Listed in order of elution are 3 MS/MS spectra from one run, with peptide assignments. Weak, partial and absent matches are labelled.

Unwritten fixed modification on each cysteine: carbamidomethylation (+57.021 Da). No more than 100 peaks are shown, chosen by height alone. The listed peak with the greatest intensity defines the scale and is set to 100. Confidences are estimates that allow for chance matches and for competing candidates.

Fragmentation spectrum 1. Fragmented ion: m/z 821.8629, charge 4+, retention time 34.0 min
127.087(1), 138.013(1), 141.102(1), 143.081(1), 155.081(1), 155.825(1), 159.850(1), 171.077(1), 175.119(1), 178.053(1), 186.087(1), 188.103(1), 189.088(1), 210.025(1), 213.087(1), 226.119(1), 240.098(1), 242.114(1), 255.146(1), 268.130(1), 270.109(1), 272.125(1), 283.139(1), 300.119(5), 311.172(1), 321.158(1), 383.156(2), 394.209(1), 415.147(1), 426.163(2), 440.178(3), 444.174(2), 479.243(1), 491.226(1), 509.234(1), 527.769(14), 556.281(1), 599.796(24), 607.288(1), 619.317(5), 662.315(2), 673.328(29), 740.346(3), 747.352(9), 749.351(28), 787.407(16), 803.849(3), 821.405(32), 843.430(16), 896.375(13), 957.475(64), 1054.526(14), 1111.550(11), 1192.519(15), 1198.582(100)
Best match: GPAGPP(+15.99)GGP(+15.99)GDKGDP(+15.99)GEDGQP(+15.99)GPDGPP(+15.99)GPAGTTGQR - long shot
Measured neutral mass: 3283.422 Da
Matched peaks: 175.119 [y1], 619.317 [y6], 787.407 [y8], 394.209 [y8^2], 957.475 [y10], 479.243 [y10^2], 1054.526 [y11], 527.769 [y11^2], 1111.550 [y12], 556.281 [y12^2], 662.315 [y14^2], 747.352 [y16^2], 155.081 [b2], 226.119 [b3], 283.139 [b4], 607.288 [b8], 1192.519 [b14], 896.375 [b20^2], 673.328 [y7-NH3], 127.087 [a2], 255.146 [a4], 143.081 [int P(+15.99)G-CO], 171.077 [int P(+15.99)G], 186.087 [int GQ], 213.087 [int PD], 242.114 [int QP(+15.99)], 268.130 [int GPP(+15.99)], 270.109 [int GPD], 300.119 [int P(+15.99)GE], 383.156 [int P(+15.99)GPD], 415.147 [int DP(+15.99)GE], 440.178 [int P(+15.99)GPDG]

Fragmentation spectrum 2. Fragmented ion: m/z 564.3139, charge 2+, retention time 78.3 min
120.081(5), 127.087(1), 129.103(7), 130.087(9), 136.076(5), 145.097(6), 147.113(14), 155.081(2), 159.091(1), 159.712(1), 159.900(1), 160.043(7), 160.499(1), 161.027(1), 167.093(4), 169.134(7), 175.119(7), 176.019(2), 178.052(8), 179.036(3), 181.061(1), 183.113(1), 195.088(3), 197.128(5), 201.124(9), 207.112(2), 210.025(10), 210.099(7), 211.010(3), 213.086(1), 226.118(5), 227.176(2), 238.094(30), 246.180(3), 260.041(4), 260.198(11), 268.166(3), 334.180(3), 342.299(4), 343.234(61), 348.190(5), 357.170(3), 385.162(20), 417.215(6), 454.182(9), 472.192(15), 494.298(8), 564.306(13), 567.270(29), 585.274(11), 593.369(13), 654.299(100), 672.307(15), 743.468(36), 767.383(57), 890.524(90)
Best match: (+43.01)-GHFSISIPVK - very likely
Molecular formula: C52H82N14O14
Measured neutral mass: 1126.613 Da
Matched peaks: 147.113 [y1], 246.180 [y2], 343.234 [y3], 743.468 [y7], 890.524 [y8], 238.094 [b2], 385.162 [b3], 472.192 [b4], 585.274 [b5], 672.307 [b6], 129.103 [y1-H2O], 130.087 [y1-NH3], 454.182 [b4-H2O], 567.270 [b5-H2O], 654.299 [b6-H2O], 767.383 [b7-H2O], 210.099 [a2], 357.170 [a3], 169.134 [int PV-CO], 183.113 [int SI-H2O], 197.128 [int PV], 201.124 [int SI], 348.190 [int FSI], 120.081 [immonium F]

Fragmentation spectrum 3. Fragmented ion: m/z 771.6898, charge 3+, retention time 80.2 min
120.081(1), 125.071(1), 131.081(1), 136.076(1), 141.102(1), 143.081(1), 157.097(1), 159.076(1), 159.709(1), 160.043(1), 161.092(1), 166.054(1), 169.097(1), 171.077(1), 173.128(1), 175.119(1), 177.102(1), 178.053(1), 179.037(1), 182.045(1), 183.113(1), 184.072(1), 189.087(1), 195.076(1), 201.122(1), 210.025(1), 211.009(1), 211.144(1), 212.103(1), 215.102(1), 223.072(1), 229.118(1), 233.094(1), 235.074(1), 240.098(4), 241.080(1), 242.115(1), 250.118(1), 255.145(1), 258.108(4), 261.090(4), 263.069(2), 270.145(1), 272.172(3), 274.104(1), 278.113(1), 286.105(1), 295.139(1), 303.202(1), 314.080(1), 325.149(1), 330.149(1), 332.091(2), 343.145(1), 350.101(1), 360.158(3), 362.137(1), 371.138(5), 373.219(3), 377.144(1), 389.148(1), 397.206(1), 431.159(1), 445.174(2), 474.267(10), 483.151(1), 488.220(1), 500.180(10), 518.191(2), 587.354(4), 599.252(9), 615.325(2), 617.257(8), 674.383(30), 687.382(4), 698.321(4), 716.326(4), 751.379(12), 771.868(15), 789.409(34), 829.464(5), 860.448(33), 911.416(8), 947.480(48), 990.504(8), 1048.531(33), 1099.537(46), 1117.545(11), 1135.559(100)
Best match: EQMEVVN(+0.98)M(+15.99)SLSTSADSLTTPR - very likely
Molecular formula: C93H157N25O39S2
Measured neutral mass: 2312.048 Da
Matched peaks: 175.119 [y1], 272.172 [y2], 373.219 [y3], 474.267 [y4], 587.354 [y5], 674.383 [y6], 789.409 [y7], 860.448 [y8], 947.480 [y9], 1048.531 [y10], 1135.559 [y11], 258.108 [b2], 389.148 [b3], 518.191 [b4], 617.257 [b5], 716.326 [b6], 255.145 [y2-NH3], 1117.545 [y11-H2O], 240.098 [b2-H2O], 241.080 [b2-NH3], 371.138 [b3-H2O], 500.180 [b4-H2O], 599.252 [b5-H2O], 698.321 [b6-H2O], 131.081 [int SA-CO], 159.076 [int SA], 161.092 [int ST-CO], 171.077 [int ST-H2O], 173.128 [int SL-CO], 183.113 [int SL-H2O], 189.087 [int ST], 201.122 [int SL], 215.102 [int VN(+0.98)], 229.118 [int EV], 233.094 [int ME-CO], 235.074 [int M(+15.99)S], 261.090 [int ME], 263.069 [int N(+0.98)M(+15.99)], 274.104 [int SAD], 332.091 [int N(+0.98)M(+15.99)S-H2O], 350.101 [int N(+0.98)M(+15.99)S], 360.158 [int MEV], 362.137 [int VN(+0.98)M(+15.99)], 488.220 [int QMEV]

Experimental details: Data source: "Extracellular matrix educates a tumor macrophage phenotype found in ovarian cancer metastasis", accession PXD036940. The origin of the sample is Homo sapiens. The study asks whether the tumor extracellular matrix directly educates tumor-associated macrophage phenotypes in ovarian cancer omental metastasis. Patient metastatic tissues were decellularized, and their ECM composition was profiled by ECM-focused proteomics; these profiles were grouped into ECM composition groups and related to disease score and immune cell counts. Monocytes were then cultured on the decellularized tissues. Recorded for this sample: clinical group: ovarian cancer metastasis; extract: ECM enrichment, urea solubilization, trypsin digest. The sample was digested using trypsin. Acquisition instrument: Q Exactive.